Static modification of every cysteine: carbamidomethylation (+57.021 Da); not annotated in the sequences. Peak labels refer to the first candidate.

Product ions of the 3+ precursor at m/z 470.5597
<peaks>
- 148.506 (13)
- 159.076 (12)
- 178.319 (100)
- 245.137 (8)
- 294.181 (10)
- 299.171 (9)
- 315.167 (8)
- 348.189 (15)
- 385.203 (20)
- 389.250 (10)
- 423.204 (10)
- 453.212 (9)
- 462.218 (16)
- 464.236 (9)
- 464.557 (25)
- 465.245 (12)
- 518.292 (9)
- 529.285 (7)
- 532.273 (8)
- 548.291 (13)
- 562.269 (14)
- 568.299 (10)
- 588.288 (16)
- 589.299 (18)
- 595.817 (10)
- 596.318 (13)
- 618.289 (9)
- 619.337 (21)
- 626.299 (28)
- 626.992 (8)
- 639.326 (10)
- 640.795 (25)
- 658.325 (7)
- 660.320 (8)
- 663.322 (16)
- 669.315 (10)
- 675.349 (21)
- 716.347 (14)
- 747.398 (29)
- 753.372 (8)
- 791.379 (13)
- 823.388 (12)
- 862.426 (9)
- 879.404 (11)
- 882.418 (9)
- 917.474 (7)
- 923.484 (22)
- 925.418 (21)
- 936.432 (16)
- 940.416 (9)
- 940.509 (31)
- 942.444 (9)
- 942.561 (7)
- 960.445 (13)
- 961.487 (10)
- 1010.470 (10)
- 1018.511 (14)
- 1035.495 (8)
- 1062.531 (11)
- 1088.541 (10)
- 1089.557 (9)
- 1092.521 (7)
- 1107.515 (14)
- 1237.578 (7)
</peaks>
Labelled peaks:
  562.269 y11++
  626.299 y12++ +Q
  823.388 z9
  960.445 z10 +H
  1107.515 z11 +F
  618.289 z12++ +Q
  159.076 b2 +GT
  588.288 c5
  716.347 c7 +AG
  879.404 c8 +Y
  936.432 c9 +G
  1035.495 c10 +V
  1092.521 c11 +G
  640.795 c13++ +MG
  464.557 parent-H2O+++
Possible peptides: {"GTQFHAGYGVGMGK": "99%"}
PTMs: none | Formula: C62H92N18O18S | Monoisotopic mass: 1408.6558 Da | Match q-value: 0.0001 | Measured neutral mass: 1408.657 Da

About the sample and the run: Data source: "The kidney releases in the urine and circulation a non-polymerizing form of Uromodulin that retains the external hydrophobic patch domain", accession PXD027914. Conditions of this sample: organism: Homo sapiens; method: Orbitrap Fusion Lumos, trypsin digest, EThcD. The protein sample was treated with trypsin for digestion. Fragmentation: EThcD.